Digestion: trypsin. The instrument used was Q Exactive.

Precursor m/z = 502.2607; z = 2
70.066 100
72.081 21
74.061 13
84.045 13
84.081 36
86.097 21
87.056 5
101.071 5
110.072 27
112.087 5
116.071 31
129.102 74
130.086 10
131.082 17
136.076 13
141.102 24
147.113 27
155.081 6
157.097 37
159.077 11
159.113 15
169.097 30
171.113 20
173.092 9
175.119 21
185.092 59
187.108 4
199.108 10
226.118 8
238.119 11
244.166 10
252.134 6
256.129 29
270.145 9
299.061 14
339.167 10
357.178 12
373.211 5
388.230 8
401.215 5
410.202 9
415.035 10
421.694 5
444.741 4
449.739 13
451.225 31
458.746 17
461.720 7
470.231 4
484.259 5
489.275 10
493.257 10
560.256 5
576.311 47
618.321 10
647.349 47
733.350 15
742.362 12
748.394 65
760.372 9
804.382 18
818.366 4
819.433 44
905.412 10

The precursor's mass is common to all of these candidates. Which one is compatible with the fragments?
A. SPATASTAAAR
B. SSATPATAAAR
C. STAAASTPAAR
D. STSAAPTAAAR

A
Looking at matched b and y ions, we get 11 for A, 4 for B, 2 for C and 4 for D.

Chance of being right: 99%
Peak annotations: 175.119 -> y1, 388.230 -> y4, 489.275 -> y5, 576.311 -> y6, 647.349 -> y7, 748.394 -> y8, 819.433 -> y9, 458.746 -> y10++, 185.092 -> b2, 256.129 -> b3, 357.178 -> b4, 401.215 -> y9-H2O++, 449.739 -> y10-H2O++, 238.119 -> b3-H2O, 339.167 -> b4-H2O, 410.202 -> b5-H2O, 157.097 -> a2, 493.257 -> prec-H2O++, 131.082 -> int. AS-CO, 141.102 -> int. PA-CO, 155.081 -> int. AT-H2O, 159.077 -> int. AS, 169.097 -> int. PA, 173.092 -> int. AT, 252.134 -> int. PAT-H2O, 270.145 -> int. PAT, 70.066 -> immonium P, 74.061 -> immonium T, 112.087 -> immonium R-NH3